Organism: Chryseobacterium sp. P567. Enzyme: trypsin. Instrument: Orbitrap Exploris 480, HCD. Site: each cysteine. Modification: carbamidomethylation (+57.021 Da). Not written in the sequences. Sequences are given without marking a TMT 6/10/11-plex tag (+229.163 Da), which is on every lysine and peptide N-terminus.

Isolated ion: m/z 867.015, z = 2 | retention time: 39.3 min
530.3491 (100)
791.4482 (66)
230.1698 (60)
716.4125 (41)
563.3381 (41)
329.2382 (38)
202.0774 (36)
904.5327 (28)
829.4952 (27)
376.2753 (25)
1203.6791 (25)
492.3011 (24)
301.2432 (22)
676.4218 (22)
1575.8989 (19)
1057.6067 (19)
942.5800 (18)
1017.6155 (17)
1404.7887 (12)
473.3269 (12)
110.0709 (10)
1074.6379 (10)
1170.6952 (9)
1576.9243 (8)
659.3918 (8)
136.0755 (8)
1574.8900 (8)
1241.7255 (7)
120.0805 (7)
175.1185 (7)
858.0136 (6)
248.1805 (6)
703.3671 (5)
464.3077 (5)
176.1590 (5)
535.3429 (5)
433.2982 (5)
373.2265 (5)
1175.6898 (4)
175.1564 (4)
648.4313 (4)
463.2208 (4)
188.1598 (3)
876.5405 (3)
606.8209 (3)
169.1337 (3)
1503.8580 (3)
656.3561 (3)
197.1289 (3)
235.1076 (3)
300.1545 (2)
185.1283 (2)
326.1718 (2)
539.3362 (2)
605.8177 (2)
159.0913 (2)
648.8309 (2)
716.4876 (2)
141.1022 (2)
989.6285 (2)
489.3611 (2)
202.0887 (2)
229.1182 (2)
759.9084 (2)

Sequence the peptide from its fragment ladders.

Converting the precursor at m/z 867.015 (2+) to neutral mass gives 1732.015 Da.

y ladder, read from the C-terminal end, beginning with water plus a proton (19.018):
y1 376.2753: +357.2575 = K(+229.16)
y2 433.2982: +57.0229 = G
y3 530.3491: +97.0509 = P
y4 659.3918: +129.0427 = E
y5 716.4125: +57.0207 = G
y6 829.4952: +113.0827 = L/I
y7 942.5800: +113.0848 = L/I
y8 1057.6067: +115.0267 = D
y9 1170.6952: +113.0885 = L/I
y10 1241.7255: +71.0303 = A
y11 1404.7887: +163.0632 = Y
From the final y ion to the whole peptide (MH+): 328.23 = V with the terminal +229.16

b series (read from the N-terminus; start 1.007, a proton):
b1 329.2382: +328.2309 = V with the terminal +229.16
b2 492.3011: +163.0629 = Y
b3 563.3381: +71.0370 = A
b4 676.4218: +113.0837 = L/I
b5 791.4482: +115.0264 = D
b6 904.5327: +113.0845 = L/I
b7 1017.6155: +113.0828 = L/I
b8 1074.6379: +57.0224 = G
b9 1203.6791: +129.0412 = E
MH+ minus water minus the last b ion: 511.33 = an unassigned stretch

Sequence matched: VYAIDIIGEPGK (theoretical mass 1732.018 Da). These steps cannot tell L from I.

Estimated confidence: 99%
Explained peaks: 376.2753 y1, 433.2982 y2, 530.3491 y3, 659.3918 y4, 716.4125 y5, 829.4952 y6, 942.5800 y7, 1057.6067 y8, 1170.6952 y9, 1241.7255 y10, 1404.7887 y11, 329.2382 b1, 492.3011 b2, 563.3381 b3, 676.4218 b4, 791.4482 b5, 904.5327 b6, 1017.6155 b7, 1074.6379 b8, 1203.6791 b9, 301.2432 a1, 464.3077 a2, 535.3429 a3, 648.4313 a4, 876.5405 a6, 1175.6898 a9, 858.0136 prec-H2O++, 185.1283 int AI, 229.1182 int ID, 235.1076 int YA, 300.1545 int AID, 463.2208 int YAID, 136.0755 imm. Y, 230.1698 cleaved tag